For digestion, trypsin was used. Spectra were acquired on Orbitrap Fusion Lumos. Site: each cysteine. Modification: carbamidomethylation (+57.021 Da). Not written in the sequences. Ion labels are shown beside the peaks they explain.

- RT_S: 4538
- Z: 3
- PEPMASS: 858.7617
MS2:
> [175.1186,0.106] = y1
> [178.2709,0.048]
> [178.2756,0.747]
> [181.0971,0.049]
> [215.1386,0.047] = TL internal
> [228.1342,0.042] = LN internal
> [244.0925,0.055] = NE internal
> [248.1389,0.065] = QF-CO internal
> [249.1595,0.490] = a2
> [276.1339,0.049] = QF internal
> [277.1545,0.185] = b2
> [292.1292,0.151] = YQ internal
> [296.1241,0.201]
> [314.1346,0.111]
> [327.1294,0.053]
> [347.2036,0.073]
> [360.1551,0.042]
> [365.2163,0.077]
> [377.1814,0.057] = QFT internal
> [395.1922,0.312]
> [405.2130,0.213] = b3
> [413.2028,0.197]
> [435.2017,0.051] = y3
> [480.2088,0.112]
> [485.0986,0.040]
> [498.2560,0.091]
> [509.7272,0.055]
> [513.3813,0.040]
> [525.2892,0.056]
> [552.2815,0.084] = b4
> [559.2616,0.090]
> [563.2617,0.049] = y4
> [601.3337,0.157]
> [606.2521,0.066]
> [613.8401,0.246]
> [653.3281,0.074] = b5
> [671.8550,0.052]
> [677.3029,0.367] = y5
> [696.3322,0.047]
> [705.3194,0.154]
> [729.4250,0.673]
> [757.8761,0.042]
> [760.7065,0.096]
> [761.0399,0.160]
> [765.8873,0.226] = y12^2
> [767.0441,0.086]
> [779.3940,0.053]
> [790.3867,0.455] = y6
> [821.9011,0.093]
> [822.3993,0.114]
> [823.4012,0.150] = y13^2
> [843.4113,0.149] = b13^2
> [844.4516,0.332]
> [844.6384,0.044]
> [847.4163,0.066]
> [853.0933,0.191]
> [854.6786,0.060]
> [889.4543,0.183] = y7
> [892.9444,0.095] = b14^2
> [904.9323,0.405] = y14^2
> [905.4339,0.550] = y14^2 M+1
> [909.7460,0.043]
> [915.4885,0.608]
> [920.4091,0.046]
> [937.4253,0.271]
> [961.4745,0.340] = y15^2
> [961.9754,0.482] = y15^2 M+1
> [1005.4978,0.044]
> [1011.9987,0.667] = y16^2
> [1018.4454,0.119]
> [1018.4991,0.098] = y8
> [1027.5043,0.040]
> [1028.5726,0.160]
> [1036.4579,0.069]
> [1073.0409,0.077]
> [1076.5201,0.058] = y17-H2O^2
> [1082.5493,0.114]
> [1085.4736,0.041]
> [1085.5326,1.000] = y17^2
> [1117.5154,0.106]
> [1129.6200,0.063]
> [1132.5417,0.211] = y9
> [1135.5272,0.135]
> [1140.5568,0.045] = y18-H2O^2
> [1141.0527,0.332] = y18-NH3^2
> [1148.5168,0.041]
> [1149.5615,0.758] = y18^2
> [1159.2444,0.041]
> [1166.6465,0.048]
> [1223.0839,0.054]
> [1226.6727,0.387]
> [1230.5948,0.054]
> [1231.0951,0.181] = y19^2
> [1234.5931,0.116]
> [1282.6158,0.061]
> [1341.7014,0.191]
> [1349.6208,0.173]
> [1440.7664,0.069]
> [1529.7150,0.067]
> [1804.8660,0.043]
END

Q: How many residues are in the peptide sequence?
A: It contains 20 residues.

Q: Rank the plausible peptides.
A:
#1 IYQFTLYDRELNEVINQMER, very high

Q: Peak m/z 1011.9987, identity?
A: Peak at m/z 1011.9987, assigned y16^2: the last 16 residues (TLYDRELNEVINQMER), charge 2+.

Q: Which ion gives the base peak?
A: You are looking at y17^2 at m/z 1085.5326, which corresponds to the last 17 residues (FTLYDRELNEVINQMER), charge 2+.